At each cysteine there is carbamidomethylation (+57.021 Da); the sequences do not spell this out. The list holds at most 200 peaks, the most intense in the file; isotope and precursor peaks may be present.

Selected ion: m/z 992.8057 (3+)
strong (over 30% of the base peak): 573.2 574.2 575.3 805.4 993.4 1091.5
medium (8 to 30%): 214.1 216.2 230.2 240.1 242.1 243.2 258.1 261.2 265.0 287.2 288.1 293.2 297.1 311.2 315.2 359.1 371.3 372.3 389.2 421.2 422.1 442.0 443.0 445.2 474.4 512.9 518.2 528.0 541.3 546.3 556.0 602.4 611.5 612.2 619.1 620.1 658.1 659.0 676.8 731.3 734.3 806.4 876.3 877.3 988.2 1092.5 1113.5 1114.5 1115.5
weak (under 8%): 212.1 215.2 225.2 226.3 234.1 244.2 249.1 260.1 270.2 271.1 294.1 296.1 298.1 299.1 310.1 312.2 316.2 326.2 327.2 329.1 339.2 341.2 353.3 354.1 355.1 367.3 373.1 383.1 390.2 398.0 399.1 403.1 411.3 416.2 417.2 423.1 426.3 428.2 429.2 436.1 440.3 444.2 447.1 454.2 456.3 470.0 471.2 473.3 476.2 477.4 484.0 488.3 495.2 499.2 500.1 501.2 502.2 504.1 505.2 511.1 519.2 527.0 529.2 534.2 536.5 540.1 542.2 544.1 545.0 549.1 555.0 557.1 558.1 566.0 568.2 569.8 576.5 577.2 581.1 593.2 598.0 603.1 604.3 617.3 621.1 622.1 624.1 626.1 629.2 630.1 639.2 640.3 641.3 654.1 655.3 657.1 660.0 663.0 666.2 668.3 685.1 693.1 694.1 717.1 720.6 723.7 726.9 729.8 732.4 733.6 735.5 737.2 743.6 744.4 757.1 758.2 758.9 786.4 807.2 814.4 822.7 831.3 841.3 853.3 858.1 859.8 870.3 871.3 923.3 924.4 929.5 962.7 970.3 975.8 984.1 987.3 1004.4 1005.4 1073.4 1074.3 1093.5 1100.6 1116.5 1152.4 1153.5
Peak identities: 1091.5 (y(10)), 805.4 (y(7)), 1092.5 (y(10) M+1), 876.3 (y(8)), 619.1 (y(5)), 389.2 (y(3)), 261.2 (y(2)), 734.3 (y(6)), 806.4 (y(7) M+1), 518.2 (y(4)), 288.1 (b(2)), 877.3 (y(8) M+1), 676.8 (b(11)^2), 546.3 (y(10)^2), 731.3 (y(13)^2 or y(19)^3), 512.9 (b(8)^2), 1004.4 (y(9)), 501.2 (y(4)-NH3), 416.2 (b(3)), 519.2 (y(4) M+1), 1005.4 (y(9) M+1), 390.2 (y(3) M+1)
Candidate sequences:
1. WTQELQHTQSIYEQISQAADTEQNK [0.99]
Mods: none
Precursor error: +1.9 ppm
Matched intensity: 18%
Backbone bonds with an ion: 13 of 24
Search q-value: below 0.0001
Residues the ladder does not order: W1-T2, E4-T8, Q9-I11, Y12-I15, N24-K25

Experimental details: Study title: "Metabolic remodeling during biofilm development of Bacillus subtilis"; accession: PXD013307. The sample was prepared from Bacillus subtilis subsp. subtilis NCIB 3610 = ATCC 6051 = DSM 10. Recorded for this sample: strain: NCIB 3610; material: pellicle biofilm cells; time: 32 h. Digestion was done with trypsin. Fragmentation technique: HCD. Fragment tolerance: 0.5 m/z.